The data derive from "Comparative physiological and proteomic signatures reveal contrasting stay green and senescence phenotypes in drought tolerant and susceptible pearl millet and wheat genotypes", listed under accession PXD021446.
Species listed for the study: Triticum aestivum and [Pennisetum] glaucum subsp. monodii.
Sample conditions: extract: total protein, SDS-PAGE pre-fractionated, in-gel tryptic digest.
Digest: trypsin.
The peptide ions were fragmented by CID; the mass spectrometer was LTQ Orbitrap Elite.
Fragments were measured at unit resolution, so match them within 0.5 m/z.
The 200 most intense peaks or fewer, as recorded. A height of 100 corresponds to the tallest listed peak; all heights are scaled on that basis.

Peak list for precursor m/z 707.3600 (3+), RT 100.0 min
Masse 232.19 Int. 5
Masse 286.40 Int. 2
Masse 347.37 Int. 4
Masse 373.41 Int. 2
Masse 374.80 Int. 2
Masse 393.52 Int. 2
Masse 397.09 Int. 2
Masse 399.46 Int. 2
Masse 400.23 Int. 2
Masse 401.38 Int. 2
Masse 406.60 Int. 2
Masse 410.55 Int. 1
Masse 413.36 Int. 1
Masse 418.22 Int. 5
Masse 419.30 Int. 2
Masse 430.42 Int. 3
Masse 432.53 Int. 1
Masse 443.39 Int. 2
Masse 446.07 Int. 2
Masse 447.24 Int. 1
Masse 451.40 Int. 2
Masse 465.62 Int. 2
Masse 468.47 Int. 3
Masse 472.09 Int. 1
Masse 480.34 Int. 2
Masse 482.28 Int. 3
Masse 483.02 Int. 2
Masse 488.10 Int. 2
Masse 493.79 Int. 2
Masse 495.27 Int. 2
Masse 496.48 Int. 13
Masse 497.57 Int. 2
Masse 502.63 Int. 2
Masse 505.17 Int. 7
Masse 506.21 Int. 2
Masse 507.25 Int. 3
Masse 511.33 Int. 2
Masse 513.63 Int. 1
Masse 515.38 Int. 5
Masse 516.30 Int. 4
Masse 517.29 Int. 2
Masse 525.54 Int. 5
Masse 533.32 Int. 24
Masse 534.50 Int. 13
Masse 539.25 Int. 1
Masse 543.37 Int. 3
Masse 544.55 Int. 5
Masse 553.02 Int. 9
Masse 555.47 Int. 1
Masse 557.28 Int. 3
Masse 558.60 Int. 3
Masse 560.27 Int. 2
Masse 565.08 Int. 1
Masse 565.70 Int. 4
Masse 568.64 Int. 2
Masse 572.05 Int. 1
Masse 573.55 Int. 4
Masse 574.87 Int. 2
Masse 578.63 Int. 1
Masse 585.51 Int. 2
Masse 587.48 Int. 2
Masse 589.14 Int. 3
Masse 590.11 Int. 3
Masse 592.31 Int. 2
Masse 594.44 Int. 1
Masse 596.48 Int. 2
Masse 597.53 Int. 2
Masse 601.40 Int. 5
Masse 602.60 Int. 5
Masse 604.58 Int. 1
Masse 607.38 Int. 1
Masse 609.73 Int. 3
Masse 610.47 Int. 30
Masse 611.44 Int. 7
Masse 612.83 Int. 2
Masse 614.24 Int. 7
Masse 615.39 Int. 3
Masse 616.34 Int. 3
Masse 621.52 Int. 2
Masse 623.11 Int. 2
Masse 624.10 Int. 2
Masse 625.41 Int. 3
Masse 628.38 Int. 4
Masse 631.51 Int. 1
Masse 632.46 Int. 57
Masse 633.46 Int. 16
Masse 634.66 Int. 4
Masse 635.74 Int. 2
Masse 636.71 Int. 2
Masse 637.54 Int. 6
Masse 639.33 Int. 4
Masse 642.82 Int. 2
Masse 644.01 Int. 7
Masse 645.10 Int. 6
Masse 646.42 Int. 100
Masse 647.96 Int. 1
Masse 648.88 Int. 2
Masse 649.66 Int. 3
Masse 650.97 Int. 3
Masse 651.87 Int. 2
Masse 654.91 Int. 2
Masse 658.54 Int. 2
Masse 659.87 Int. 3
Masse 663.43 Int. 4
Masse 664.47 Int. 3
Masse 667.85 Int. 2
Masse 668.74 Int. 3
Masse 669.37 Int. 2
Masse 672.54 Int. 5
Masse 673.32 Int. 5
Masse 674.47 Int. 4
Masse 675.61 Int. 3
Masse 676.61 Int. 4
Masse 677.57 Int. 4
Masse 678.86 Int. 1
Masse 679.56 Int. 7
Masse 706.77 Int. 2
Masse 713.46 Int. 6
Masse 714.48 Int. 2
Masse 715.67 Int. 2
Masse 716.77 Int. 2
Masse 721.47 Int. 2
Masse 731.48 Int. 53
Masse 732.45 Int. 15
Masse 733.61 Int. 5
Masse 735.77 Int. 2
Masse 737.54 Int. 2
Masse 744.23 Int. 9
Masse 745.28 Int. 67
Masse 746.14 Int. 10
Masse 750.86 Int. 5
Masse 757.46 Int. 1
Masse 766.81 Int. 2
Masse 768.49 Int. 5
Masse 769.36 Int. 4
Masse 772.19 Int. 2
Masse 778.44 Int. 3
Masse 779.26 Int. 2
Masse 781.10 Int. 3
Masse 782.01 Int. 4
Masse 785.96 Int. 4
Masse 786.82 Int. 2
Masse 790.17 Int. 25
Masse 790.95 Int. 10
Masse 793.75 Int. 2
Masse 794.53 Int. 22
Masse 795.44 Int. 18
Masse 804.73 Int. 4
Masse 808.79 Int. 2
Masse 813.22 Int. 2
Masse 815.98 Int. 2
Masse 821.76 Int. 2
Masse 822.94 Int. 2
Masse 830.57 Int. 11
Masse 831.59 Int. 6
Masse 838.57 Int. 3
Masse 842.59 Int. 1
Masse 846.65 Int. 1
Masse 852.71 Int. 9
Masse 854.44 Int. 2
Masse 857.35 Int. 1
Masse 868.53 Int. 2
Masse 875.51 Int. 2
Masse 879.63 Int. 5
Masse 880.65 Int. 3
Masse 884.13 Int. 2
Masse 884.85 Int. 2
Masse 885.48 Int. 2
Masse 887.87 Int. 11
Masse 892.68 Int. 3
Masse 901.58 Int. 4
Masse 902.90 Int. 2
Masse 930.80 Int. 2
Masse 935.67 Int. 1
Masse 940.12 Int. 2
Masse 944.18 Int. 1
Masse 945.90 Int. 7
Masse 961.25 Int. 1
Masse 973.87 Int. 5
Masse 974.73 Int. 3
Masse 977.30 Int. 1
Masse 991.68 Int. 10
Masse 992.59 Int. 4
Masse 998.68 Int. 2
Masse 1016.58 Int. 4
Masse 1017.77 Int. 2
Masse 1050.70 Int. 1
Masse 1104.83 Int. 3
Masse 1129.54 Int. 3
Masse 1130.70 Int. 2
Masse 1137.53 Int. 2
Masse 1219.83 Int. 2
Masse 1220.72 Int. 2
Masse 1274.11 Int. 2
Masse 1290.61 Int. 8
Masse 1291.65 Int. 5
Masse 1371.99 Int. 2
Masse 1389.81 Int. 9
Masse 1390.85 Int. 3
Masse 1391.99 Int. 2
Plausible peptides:
1. K[+43.0058]YGLSADNVLDAVVVDADGR (confidence 60%)
2. [+43.0058]-KYGLSADNVLDAVVVDADGR (confidence 25%)
Localization is not certain.
Fragment annotation for the first candidate: [(232.19, "y2"), (418.22, "y4"), (419.30, "y4 13C"), (496.48, "b9^2"), (533.32, "y5"), (553.02, "b10^2"), (610.47, "b11^2"), (632.46, "y6"), (633.46, "y6 13C"), (663.43, "b6"), (713.46, "y7-18"), (714.48, "y7-18 13C"), (731.48, "y7"), (732.45, "y7 13C"), (745.28, "b14^2"), (778.44, "b7"), (779.26, "b7 13C"), (794.53, "b15^2"), (830.57, "y8"), (831.59, "y8 13C"), (887.87, "b17^2"), (901.58, "y9"), (991.68, "b9"), (992.59, "b9 13C"), (1016.58, "y10"), (1017.77, "y10 13C"), (1290.61, "b12"), (1291.65, "b12 13C"), (1389.81, "b13"), (1390.85, "b13 13C")]